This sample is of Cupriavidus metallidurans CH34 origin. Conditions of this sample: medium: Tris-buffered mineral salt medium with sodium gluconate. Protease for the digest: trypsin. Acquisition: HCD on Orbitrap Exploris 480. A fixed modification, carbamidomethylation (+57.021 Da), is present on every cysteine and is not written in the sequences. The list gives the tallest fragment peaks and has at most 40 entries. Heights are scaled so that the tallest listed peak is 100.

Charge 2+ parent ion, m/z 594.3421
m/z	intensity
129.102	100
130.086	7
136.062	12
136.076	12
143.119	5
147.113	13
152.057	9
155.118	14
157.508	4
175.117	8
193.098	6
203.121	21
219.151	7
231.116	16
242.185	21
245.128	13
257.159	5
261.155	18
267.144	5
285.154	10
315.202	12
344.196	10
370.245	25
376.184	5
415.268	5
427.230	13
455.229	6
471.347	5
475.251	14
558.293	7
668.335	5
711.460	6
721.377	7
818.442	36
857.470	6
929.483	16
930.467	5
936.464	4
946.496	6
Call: LKQPFVVDNK [0.99]
Formula: C55H90N14O15
Theoretical neutral mass: 1186.6710 Da
Precursor mass error: -1.1 ppm
Bond coverage: 6 of 9
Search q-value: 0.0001
Protein match: Extra-cytoplasmic solute receptor protein (bug, Q1LBZ3)
Protein positions: 60-69
Residues the ladder does not order: L1-K2, P4-V6
Assignments:
129.102	100	y1-H2O
130.086	7	y1-NH3
136.062	12	unknown
136.076	12	unknown
143.119	5	unknown
147.113	13	y1
152.057	9	unknown
155.118	14	unknown
157.508	4	unknown
175.117	8	unknown
193.098	6	unknown
203.121	21	unknown
219.151	7	unknown
231.116	16	unknown
242.185	21	b2
245.128	13	unknown
257.159	5	unknown
261.155	18	y2
267.144	5	unknown
285.154	10	unknown
315.202	12	unknown
344.196	10	int(PFV)
370.245	25	b3
376.184	5	y3
415.268	5	unknown
427.230	13	unknown
455.229	6	unknown
471.347	5	unknown
475.251	14	y4
558.293	7	int(PFVVD)
668.335	5	unknown
711.460	6	unknown
721.377	7	unknown
818.442	36	y7
857.470	6	unknown
929.483	16	y8-NH3
930.467	5	unknown
936.464	4	unknown
946.496	6	y8